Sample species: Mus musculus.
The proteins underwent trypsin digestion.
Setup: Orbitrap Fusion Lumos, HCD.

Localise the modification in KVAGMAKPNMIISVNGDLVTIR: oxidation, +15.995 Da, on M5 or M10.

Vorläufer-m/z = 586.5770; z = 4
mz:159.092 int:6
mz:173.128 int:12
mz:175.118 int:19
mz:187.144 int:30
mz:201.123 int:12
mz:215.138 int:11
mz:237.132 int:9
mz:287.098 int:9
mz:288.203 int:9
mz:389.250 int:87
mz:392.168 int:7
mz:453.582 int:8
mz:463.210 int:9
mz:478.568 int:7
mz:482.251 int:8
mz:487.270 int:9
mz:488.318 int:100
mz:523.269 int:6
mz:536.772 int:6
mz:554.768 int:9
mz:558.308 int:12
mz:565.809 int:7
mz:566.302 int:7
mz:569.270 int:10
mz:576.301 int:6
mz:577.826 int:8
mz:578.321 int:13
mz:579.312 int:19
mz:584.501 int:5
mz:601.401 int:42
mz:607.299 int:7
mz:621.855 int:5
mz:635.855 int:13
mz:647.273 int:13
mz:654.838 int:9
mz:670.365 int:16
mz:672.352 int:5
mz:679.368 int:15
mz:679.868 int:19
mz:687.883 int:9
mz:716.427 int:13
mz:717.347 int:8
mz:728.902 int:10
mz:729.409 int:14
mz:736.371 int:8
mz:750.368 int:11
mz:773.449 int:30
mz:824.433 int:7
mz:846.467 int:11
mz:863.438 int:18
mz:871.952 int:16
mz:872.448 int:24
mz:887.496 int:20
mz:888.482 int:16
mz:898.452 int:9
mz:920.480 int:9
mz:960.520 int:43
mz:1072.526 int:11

The site is M10: KVAGMAKPNM[Oxidation]IISVNGDLVTIR. Compatible with b_5 at 487.270 and b_6 at 558.308: M10. Not compatible: M5.

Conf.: 98%
Peak annotations:
int(IS-CO) 173.128
y_1 175.118
int(TI-CO) 187.144
int(IS) 201.123
int(TI) 215.138
int(NGD) 287.098
y_2 288.203
y_3 389.250
b_5 487.270
y_4 488.318
b_6 558.308
b_11++ 579.312
y_5 601.401
b_12++ 635.855
b_13-H2O++ 670.365
b_13++ 679.368
b_13++ M+1 679.868
y_6 716.427
b_14++ 728.902
b_14++ M+1 729.409
y_7 773.449
b_17-NH3++ 863.438
b_17++ 871.952
b_17++ M+1 872.448
y_8 887.496